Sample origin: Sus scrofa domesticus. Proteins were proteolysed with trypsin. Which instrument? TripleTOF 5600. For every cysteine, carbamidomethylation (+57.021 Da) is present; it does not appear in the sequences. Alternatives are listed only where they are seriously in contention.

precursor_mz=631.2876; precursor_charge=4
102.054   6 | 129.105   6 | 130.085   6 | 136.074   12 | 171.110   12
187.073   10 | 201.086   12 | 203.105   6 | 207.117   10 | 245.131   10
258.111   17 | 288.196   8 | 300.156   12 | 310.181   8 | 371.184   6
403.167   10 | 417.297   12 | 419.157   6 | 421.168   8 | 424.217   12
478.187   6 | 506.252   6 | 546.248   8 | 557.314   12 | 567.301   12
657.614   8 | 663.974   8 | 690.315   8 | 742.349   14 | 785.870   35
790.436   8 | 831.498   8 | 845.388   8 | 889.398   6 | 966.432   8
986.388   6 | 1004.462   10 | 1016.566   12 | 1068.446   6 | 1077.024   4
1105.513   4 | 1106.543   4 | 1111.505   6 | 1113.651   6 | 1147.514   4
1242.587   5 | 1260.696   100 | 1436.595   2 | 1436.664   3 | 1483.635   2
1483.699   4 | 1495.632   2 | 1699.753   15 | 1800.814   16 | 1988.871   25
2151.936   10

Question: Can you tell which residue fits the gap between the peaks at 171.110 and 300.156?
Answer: Gap of 129.046 observed, consistent with residue mass 129.043 for glutamate (E).

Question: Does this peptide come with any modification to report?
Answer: No, nothing to report.

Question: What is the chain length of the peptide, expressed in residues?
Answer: The peptide has 23 residues.

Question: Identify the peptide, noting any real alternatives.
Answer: IGEAYGMTESSGPHTLSNHENYK (99%)

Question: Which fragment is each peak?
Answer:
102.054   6 imm E | 129.105   6 n/a | 130.085   6 y1-17 | 136.074   12 imm Y | 171.110   12 b2
187.073   10 n/a | 201.086   12 n/a | 203.105   6 n/a | 207.117   10 n/a | 245.131   10 n/a
258.111   17 int(GEA) | 288.196   8 n/a | 300.156   12 b3 | 310.181   8 y2 | 371.184   6 n/a
403.167   10 n/a | 417.297   12 n/a | 419.157   6 int(GMTE) | 421.168   8 int(GEAY) | 424.217   12 y3
478.187   6 n/a | 506.252   6 n/a | 546.248   8 n/a | 557.314   12 n/a | 567.301   12 n/a
657.614   8 n/a | 663.974   8 n/a | 690.315   8 y5 | 742.349   14 y13^2+ | 785.870   35 y14^2+
790.436   8 n/a | 831.498   8 n/a | 845.388   8 n/a | 889.398   6 n/a | 966.432   8 y17^2+
986.388   6 n/a | 1004.462   10 y8 | 1016.566   12 n/a | 1068.446   6 n/a | 1077.024   4 n/a
1105.513   4 y9 | 1106.543   4 n/a | 1111.505   6 n/a | 1113.651   6 n/a | 1147.514   4 n/a
1242.587   5 y10 | 1260.696   100 n/a | 1436.595   2 n/a | 1436.664   3 n/a | 1483.635   2 n/a
1483.699   4 y13 | 1495.632   2 n/a | 1699.753   15 y15 | 1800.814   16 y16 | 1988.871   25 y18
2151.936   10 y19

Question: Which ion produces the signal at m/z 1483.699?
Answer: m/z: 1483.699 | Ion: y13 | Description: the last 13 residues (SGPHTLSNHENYK), charge 1+